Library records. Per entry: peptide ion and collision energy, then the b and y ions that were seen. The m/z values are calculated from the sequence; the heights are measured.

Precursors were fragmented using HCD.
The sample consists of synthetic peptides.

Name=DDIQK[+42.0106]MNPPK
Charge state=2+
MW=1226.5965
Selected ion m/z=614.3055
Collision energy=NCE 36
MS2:
(147.113, 8) (y1), (231.061, 13) (b2), (244.166, 31) (y2), (341.218, 100) (y3),
(344.145, 6) (b3), (442.737, 2) (y7(2+)), (455.261, 12) (y4), (472.204, 3) (b4),
(586.302, 13) (y5), (642.309, 6) (b5), (756.407, 22) (y6), (884.466, 12) (y7),
(997.550, 2) (y8)
END

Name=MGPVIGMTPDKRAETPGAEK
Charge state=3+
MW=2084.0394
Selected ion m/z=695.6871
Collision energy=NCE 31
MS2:
(147.113, 8) (y1), (189.069, 4) (b2), (276.155, 3) (y2), (286.122, 12) (b3),
(385.190, 16) (b4), (498.274, 7) (b5), (501.267, 11) (y5), (543.799, 28) (y10(2+)),
(564.283, 2) (b11(2+)), (602.314, 4) (y6), (649.839, 10) (y12(2+)), (700.362, 13) (y13(2+)),
(731.357, 3) (y7), (765.883, 12) (y14(2+)), (787.384, 2) (b8), (794.393, 100) (y15(2+)),
(802.394, 2) (y8), (850.935, 65) (y16(2+)), (884.437, 14) (b9), (900.470, 10) (y17(2+)),
(905.453, 2) (b18(2+)), (948.996, 4) (y18(2+)), (977.507, 9) (y19(2+)), (1086.590, 3) (y10),
(1298.670, 4) (y12)
END

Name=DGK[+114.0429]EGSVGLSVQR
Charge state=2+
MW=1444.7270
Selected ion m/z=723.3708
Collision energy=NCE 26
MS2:
(175.119, 14) (y1), (303.178, 14) (y2), (402.246, 11) (y3), (415.194, 65) (b3),
(489.278, 45) (y4), (544.236, 37) (b4), (601.258, 8) (b5), (602.362, 9) (y5),
(637.347, 29) (y11(2+)), (659.383, 89) (y6), (665.857, 27) (y12(2+)), (688.290, 12) (b6),
(758.452, 28) (y7), (787.358, 27) (b7), (844.380, 6) (b8), (845.484, 21) (y8),
(902.505, 100) (y9), (957.464, 21) (b9), (1031.548, 90) (y10), (1044.496, 5) (b10),
(1143.564, 5) (b11), (1271.623, 5) (b12)
END

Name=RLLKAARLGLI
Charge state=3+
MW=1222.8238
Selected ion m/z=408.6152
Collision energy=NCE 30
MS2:
(132.102, 53) (y1), (245.186, 6) (y2), (270.192, 15) (b2), (291.708, 17) (b5(2+)),
(327.227, 4) (b6(2+)), (383.277, 44) (b3), (405.277, 9) (b7(2+)), (461.819, 3) (b8(2+)),
(490.330, 71) (b9(2+)), (511.371, 20) (b4), (546.872, 100) (b10(2+)), (571.393, 7) (y5),
(642.430, 34) (y6), (713.467, 51) (y7), (841.562, 4) (y8)
END

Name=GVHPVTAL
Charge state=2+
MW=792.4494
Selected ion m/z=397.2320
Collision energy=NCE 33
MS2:
(132.102, 97) (y1), (157.097, 2) (b2), (203.139, 23) (y2), (294.156, 100) (b3),
(296.166, 1) (b6(2+)), (391.209, 9) (b4), (490.277, 19) (b5), (591.325, 19) (b6),
(662.362, 14) (b7)
END

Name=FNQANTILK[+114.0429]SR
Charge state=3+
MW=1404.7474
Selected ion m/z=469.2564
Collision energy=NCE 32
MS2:
(175.119, 4) (y1), (262.119, 6) (b2), (262.151, 12) (y2), (309.190, 4) (y4(2+)),
(390.177, 6) (b3), (461.214, 6) (b4), (504.289, 34) (y3), (575.257, 4) (b5),
(617.373, 100) (y4), (676.305, 8) (b6), (730.457, 11) (y5), (831.505, 4) (y6),
(945.548, 4) (y7), (1016.585, 3) (y8)
END